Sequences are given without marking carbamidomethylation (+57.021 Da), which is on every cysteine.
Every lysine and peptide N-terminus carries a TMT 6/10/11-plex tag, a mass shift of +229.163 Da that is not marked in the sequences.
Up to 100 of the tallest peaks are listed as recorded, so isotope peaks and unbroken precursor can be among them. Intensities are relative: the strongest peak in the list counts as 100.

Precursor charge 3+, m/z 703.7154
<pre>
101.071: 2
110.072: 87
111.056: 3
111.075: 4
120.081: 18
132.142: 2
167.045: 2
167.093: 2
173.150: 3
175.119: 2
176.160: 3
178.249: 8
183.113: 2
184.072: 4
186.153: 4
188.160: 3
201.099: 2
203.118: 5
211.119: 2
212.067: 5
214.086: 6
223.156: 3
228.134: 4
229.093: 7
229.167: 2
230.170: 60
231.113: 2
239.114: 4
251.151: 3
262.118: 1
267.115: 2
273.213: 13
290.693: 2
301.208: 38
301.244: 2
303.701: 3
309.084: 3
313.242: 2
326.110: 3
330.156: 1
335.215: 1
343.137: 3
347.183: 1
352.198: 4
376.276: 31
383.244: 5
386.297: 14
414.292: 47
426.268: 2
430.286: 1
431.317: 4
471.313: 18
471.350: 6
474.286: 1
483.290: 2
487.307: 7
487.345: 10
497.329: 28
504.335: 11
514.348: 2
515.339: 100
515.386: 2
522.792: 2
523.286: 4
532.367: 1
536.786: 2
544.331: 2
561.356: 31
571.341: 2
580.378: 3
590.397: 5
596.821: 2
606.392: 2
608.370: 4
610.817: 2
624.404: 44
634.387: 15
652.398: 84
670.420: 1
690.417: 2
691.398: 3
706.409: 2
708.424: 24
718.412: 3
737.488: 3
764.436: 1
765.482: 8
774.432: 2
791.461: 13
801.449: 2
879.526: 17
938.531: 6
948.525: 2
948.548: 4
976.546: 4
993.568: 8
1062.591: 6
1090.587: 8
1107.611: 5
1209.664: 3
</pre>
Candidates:
#1 AITHLNNNFM[Oxidation]FGQK, probability 0.99
PTMs: oxidation on M10; Calculated monoisotopic mass: 2108.1243 Da; Mass error: +0.0 ppm; Backbone bonds with an ion: 12 of 13; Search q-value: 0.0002; Precursor neutral mass: 2108.124 Da; Order not shown by the fragments: F9-M10
Explained peaks: Imm-Q 101.071; Imm-H 110.072; Imm-H M+1 111.075; Imm-F 120.081; NN-CO internal 201.099; TH-CO internal 211.119; HL-CO internal 223.156; LN internal 228.134; NN internal 229.093; intact tag 230.170; TH internal 239.114; HL internal 251.151; NF internal 262.118; a1 273.213; b1 301.208; NNN internal 343.137; ITH internal 352.198; y1 376.276; b5++ 383.244; a2 386.297; b2 414.292; y2-NH3 487.307; a3 487.345; b3-H2O 497.329; y2 504.335; b3 515.339; y3-NH3 544.331; y3 561.356; a4 624.404; b4-H2O 634.387; b4 652.398; y4-H2O 690.417; y4-NH3 691.398; y4 708.424; a5 737.488; b5 765.482; y5-CH4SO 791.461; b6 879.526; y6-CH4SO 938.531; b7-NH3 976.546; b7 993.568; b8-NH3 1090.587; b8 1107.611

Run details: The sample comes from Homo sapiens. Sample details: material: secretome (cell culture supernatant). Proteolysis: trypsin. Instrument = Q Exactive.